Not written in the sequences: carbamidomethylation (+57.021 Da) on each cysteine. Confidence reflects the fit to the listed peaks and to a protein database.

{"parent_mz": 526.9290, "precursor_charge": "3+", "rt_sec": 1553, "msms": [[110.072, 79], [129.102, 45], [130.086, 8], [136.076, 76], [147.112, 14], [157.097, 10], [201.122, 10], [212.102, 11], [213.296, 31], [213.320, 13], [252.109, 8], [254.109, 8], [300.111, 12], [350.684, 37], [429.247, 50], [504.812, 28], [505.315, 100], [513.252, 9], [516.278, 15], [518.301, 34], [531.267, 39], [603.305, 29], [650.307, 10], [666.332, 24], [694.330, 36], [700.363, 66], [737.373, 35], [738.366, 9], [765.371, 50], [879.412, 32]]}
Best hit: CRITYANPSSPNAK (0.99)
Modified residues: only the fixed ones
Precursor error: +2.0 ppm
Intensity explained: 62%
Backbone bonds with an ion: 8 of 13
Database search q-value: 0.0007
Neutral mass: 1577.765 Da
Matched peaks: y1-H2O = 129.102, y1-NH3 = 130.086, imm(Y) = 136.076, y1 = 147.112, y2-NH3 = 201.122, int(NP) = 212.102, b2-NH3 = 300.111, y7^2 = 350.684, y4 = 429.247, b4-H2O = 513.252, y5 = 516.278, b4 = 531.267, y6 = 603.305, b5 = 694.330, y7 = 700.363, a6 = 737.373, b6 = 765.371, b7 = 879.412

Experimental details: This sample is of Dreissena polymorpha origin. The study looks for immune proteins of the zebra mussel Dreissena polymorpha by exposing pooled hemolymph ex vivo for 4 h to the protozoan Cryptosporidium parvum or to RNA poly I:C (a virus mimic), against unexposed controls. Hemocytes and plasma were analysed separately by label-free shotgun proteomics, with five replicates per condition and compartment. Peptides were produced with trypsin as the protease. Data were collected on Q Exactive HF.